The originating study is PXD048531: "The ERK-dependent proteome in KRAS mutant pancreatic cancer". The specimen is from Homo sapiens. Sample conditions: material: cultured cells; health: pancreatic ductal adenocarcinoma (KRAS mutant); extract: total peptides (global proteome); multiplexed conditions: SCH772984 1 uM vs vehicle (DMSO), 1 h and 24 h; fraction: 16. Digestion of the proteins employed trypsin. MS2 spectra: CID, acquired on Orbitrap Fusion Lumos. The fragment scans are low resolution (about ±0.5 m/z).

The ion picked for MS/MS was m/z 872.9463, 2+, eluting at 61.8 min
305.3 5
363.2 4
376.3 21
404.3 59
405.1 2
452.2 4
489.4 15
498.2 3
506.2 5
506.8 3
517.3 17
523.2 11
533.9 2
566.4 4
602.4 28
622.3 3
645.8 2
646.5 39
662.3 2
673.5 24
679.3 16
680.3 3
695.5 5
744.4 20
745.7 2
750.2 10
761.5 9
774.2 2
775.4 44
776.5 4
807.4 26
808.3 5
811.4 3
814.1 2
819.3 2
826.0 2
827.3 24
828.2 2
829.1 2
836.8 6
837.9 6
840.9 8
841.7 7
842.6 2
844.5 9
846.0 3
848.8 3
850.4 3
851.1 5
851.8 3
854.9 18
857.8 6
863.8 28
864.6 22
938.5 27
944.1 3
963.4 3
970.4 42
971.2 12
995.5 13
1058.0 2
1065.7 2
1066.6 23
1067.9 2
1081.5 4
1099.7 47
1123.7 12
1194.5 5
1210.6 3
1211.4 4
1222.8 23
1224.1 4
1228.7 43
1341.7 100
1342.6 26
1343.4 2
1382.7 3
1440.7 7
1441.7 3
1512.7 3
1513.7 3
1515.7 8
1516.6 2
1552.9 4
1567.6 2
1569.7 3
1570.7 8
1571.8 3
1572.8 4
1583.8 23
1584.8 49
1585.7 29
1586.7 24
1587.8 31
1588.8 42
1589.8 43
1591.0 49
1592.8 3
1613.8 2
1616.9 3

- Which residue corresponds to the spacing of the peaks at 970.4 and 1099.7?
  Measured gap 129.3 versus residue mass 129.0: a match to glutamate (E).

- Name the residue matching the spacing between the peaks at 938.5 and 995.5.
  That is a gap of 57.0, so it matches glycine (G) (residue mass 57.0).

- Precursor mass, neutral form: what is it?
  First m/z − 1.00728, then × 2: 1743.878 Da.

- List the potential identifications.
  [TMTpro]-VLEEYGAGVC[Carbamidomethyl]STR - confident

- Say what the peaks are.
  y3 363.2, a1 376.3, b1 404.3, a2 489.4, y4-17 506.2, b2 517.3, y4 523.2, y5 622.3, b3 646.5, y6 679.3, y6 13C 680.3, y7 750.2, b4 775.4, b4 13C 776.5, y8 807.4, y8 13C 808.3, parent-18^2 863.8, b5 938.5, y9 970.4, y9 13C 971.2, b6 995.5, b7 1066.6, y10-18 1081.5, y10 1099.7, b8 1123.7, y11-18 1210.6, y11-17 1211.4, b9 1222.8, y11 1228.7, y12 1341.7, y12 13C 1342.6, b10 1382.7, b12-18 1552.9, b12 1570.7, b12 13C 1571.8